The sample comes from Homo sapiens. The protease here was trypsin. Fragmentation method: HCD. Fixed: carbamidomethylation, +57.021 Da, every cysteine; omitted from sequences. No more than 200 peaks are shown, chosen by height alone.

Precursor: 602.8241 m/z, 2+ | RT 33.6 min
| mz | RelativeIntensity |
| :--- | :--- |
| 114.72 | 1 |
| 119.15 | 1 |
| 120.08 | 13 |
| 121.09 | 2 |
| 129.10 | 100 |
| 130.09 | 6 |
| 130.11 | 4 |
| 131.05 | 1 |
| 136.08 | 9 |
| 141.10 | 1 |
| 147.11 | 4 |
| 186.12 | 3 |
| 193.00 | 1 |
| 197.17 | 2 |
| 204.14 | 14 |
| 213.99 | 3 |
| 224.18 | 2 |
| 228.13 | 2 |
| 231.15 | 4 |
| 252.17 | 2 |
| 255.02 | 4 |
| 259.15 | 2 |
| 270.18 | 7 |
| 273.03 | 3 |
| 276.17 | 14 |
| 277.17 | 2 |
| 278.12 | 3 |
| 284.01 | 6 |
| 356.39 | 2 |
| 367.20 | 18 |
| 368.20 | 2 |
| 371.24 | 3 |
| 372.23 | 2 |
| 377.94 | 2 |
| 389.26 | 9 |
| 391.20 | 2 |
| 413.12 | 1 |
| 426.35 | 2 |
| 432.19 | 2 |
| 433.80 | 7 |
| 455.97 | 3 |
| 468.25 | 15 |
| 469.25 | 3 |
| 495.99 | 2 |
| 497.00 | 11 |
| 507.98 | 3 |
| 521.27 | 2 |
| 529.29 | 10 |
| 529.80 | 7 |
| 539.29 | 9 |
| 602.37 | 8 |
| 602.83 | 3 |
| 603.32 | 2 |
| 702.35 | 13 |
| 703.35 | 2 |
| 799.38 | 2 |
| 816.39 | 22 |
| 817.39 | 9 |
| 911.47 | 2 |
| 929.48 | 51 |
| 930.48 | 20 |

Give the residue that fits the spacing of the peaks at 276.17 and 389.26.
The peaks are 113.09 apart, matching leucine or isoleucine (L/I) with residue mass 113.08.

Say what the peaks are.
147.11 is y1, 204.14 is y2, 367.20 is y3, 468.25 is y4, 539.29 is y5, 702.35 is y6, 816.39 is y7, 929.48 is y8, 529.29 is y9^2, 276.17 is b2, 389.26 is b3, 129.10 is y1-H2O, 130.09 is y1-NH3, 186.12 is y2-H2O, 521.27 is y5-H2O, 911.47 is y8-H2O, 259.15 is b2-NH3, 371.24 is b3-H2O, 372.23 is b3-NH3, 602.83 is p^2, 228.13 is int LN, 278.12 is int NY, 391.20 is int LNY, 120.08 is immonium F, 136.08 is immonium Y, 121.09 is immonium F+i, 130.11 is y1-H2O+i, 277.17 is b2+i, 368.20 is y3+i, 469.25 is y4+i, 529.80 is y9^2+i, 603.32 is p^2+i, 703.35 is y6+i, 817.39 is y7+i, 930.48 is y8+i

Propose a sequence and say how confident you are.
FKLNYATYGK
Match confidence: 0.99

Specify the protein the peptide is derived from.
tRNA selenocysteine 1-associated protein 1 (TRNAU1AP, Q9NX07), residues 79 to 88.